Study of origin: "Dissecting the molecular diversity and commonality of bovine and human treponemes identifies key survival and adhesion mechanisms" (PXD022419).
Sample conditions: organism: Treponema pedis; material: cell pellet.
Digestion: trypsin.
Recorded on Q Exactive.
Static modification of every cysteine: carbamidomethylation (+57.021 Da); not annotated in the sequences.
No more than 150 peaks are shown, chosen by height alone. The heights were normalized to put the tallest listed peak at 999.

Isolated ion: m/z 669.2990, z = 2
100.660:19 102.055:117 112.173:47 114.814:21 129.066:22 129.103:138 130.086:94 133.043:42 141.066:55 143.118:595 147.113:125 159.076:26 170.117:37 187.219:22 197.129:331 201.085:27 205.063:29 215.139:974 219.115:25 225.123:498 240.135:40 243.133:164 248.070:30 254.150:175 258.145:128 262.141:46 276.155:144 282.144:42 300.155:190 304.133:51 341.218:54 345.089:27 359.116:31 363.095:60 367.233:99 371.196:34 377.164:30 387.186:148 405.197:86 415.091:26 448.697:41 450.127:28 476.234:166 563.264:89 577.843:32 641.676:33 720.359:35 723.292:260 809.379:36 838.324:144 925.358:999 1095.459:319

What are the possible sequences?
ELGISDCSAEEK
Estimated probability: 0.99

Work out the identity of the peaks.
102.055  a1
129.103  y1-18
130.086  y1-17
133.043  C(cam) immonium
141.066  SA-18 internal
147.113  y1
159.076  SA internal
201.085  AE internal
215.139  a2
225.123  b2-18
243.133  b2
248.070  CS internal
258.145  y2-18
276.155  y2
282.144  b3-18
300.155  b3
345.089  SDC-18 internal
363.095  SDC internal
387.186  y3-18
405.197  y3
450.127  SDCS internal
476.234  y4
563.264  y5
723.292  y6
838.324  y7
925.358  y8
1095.459  y10

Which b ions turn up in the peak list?
b2 and b3.

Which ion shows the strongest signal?
At m/z 925.358: y8, corresponding to the last 8 residues (SDCSAEEK), charge 1+.

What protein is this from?
Transcriptional regulator MntR (TPE_0797, S5ZYU5, Treponema pedis), residues 131 to 142.

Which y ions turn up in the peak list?
y1, y2, y3, y4, y5, y6, y7, y8 and y10.